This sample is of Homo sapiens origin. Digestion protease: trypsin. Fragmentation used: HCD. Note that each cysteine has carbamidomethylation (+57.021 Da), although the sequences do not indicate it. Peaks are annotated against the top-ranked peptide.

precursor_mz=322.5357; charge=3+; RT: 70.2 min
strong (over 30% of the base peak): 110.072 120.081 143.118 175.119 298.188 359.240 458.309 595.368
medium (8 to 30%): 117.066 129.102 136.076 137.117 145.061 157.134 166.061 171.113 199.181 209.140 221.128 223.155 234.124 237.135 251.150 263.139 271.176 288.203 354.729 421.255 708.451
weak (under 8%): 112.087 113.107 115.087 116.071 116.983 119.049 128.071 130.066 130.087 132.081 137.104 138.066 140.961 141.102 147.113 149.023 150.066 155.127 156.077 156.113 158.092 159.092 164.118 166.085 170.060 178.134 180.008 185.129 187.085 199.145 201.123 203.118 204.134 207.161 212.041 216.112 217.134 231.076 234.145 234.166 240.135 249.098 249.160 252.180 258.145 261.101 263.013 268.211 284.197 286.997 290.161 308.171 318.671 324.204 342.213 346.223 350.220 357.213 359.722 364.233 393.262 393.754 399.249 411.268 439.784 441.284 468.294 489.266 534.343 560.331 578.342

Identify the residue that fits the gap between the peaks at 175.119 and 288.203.
With a residue mass of 113.084, leucine or isoleucine (L/I) matches the gap of 113.084.

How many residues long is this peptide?
Its length is 9 residues.

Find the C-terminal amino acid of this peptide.
It is arginine (R).

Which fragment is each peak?
458.309 (y4), 298.188 (y5++), 110.072 (immonium H), 595.368 (y5), 359.240 (y3), 175.119 (y1), 143.118 (internal GL-CO), 251.150 (internal LH), 209.140 (internal HV-CO), 708.451 (y6), 237.135 (internal HV), 117.066 (a2), 171.113 (internal GL), 145.061 (b2), 223.155 (internal LH-CO), 354.729 (y6++), 271.176 (y2-NH3), 421.255 (internal GLLH), 157.134 (internal AI-CO), 288.203 (y2), 158.092 (y1-NH3), 342.213 (y3-NH3), 350.220 (internal LHV), 185.129 (internal AI), 308.171 (internal HVA), 578.342 (y5-NH3), 364.233 (internal LLH), 441.284 (y4-NH3), 439.784 (y8++), 258.145 (b3), 284.197 (internal GLL), 112.087 (immonium R-NH3), 411.268 (y7++), 240.135 (b3-H2O)

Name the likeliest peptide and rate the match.
* SGLLHVAIR - 99%

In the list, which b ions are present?
b2 and b3.

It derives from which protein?
Maestro heat-like repeat-containing protein family member 1 (MROH1, Q8NDA8), residues 1445 to 1453.

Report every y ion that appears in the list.
y1, y2, y3, y4, y5, y6, y7 and y8.

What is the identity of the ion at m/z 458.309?
The ion observed at m/z 458.309 is y4. It represents the last 4 residues (VAIR), charge 1+.